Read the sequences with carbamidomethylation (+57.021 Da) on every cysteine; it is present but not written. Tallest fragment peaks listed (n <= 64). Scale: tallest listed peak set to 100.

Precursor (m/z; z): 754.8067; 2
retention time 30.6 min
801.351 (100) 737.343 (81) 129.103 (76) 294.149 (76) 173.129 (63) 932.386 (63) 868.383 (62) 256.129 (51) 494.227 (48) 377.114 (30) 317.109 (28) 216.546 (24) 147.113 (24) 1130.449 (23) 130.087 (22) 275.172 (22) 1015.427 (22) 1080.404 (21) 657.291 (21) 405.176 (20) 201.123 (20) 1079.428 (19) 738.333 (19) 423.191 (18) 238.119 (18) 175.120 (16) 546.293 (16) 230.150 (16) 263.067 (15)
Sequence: LSNDM(ox)MGSYAEM(ox)K
Match probability: 98%
Molecular formula: C60H97N15O24S3
Mass error: -0.3 ppm
Share of listed intensity explained: 82%
Bonds covered: 9 of 12
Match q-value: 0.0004
Order not shown by the fragments: L1-S2, N3-D4, G7-S8
What each peak is: 129.103 is y(1)-H2O, 130.087 is y(1)-NH3, 147.113 is y(1), 173.129 is a(2), 201.123 is b(2), 230.150 is y(2)-CH4SO, 263.067 is internal-DM(ox), 294.149 is y(2), 317.109 is internal-SND, 377.114 is internal-NDM(ox), 405.176 is y(3)-H2O, 423.191 is y(3), 494.227 is y(4), 657.291 is y(5), 737.343 is y(7)-CH4SO, 801.351 is y(7), 868.383 is y(8)-CH4SO, 932.386 is y(8), 1015.427 is y(9)-CH4SO, 1079.428 is y(9), 1130.449 is y(10)-CH4SO

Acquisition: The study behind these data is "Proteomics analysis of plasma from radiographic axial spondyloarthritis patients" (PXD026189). The sample under study is from Homo sapiens. Plasma proteomics of biologic-naive axial spondyloarthritis patients before and during treatment with the TNF inhibitor adalimumab, sampled at baseline, day 3-5, week 2 and week 14. Patients were classified as responders or non-responders by ASAS20 at week 14 to find markers of treatment effect and response. Conditions of this sample: material: depleted plasma; treatment: adalimumab; clinical group: axial spondyloarthritis, non-responder. Digested with trypsin. MS instrument: Q Exactive HF.